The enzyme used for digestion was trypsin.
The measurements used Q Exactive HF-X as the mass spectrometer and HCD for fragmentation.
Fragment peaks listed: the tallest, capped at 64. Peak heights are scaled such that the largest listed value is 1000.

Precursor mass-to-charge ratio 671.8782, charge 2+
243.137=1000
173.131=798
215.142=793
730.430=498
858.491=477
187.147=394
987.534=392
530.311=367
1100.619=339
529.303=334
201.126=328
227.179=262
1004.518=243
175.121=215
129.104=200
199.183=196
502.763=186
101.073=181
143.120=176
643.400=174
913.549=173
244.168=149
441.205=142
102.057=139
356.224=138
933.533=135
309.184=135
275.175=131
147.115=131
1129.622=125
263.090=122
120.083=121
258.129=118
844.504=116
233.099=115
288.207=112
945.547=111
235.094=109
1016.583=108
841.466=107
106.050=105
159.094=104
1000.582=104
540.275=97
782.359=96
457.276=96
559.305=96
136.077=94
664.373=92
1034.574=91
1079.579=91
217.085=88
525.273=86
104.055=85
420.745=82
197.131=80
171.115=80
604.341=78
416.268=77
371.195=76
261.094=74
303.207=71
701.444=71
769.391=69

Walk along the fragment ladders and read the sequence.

With m/z 671.8782 and charge 2+, the precursor has a neutral mass of 1341.742 Da.

Series: y; read from: C-terminus; start: water plus a proton (19.018):
y1 175.121: +156.103 = R
y2 288.207: +113.086 = L/I
y3 416.268: +128.061 = Q
y4 530.311: +114.043 = N
y5 643.400: +113.089 = L/I
y6 730.430: +87.030 = S
y7 858.491: +128.061 = Q
y8 987.534: +129.043 = E
y9 1100.619: +113.085 = L/I
The gap from the last y ion to the whole peptide (MH+) is 242.13, which corresponds to possibly E + L/I, or K + N

For the b series, read from the N-terminus and start from a proton (1.007):
b2 243.137: +242.130 = possibly E + L/I, or K + N
b3 356.224: +113.087 = L/I

So far the sequence reads <gap 242.130>LEQSLNQLR, with masses in place of the unread parts. I and L are not distinguished.

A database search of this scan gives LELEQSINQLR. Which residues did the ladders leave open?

242.130 = LE (calculated 242.127)
Calculated mass 1341.725 Da; observed 1341.742 Da.

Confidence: near certain
Peak identities:
243.137	b2
215.142	a2
730.430	y6
858.491	y7
987.534	y8
530.311	y4
1100.619	y9
175.121	y1
101.073	immonium Q
643.400	y5
102.057	immonium E
356.224	b3
288.207	y2
841.466	y7-NH3
420.745	y7-H2O++
416.268	y3
371.195	internal LEQ